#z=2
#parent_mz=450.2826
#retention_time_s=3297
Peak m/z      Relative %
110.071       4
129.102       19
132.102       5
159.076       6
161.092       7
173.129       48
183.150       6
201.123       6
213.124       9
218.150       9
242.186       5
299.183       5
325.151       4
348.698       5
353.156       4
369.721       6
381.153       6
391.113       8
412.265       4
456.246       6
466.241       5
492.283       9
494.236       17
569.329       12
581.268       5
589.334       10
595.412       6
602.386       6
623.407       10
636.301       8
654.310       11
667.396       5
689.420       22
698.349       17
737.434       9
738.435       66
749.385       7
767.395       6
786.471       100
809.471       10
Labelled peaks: 218.150 = y2 +KA, 602.386 = y6, 689.420 = y7 +S, 786.471 = y8 +P, 456.246 = b5, 569.329 = b6 +I, 201.123 = y2-NH3, 183.150 = a2
Best candidate: IPSGTILKA (prob. 95%)
Chemical formula: C41H74N10O12; Theoretical neutral mass: 898.5488 Da; Intensity explained: 33%; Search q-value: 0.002; Protein: Acyl-CoA dehydrogenase family member 10 (ACAD10, Q6JQN1); Location: 70-78; Measured neutral mass: 898.551 Da; Residues the ladder does not order: G4-T5, K8-A9

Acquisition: Taxon: Homo sapiens. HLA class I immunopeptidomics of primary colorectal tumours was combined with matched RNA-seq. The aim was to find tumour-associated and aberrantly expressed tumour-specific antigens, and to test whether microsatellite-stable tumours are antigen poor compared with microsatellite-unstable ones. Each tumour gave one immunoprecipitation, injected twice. Conditions of this sample: material: primary tumor tissue (large intestine); clinical group: mucinous adenocarcinoma; extract: HLA class I peptides (W6/32 immunoprecipitation). No protease step here; the peptides were measured undigested. Acquisition instrument: Orbitrap Ascend.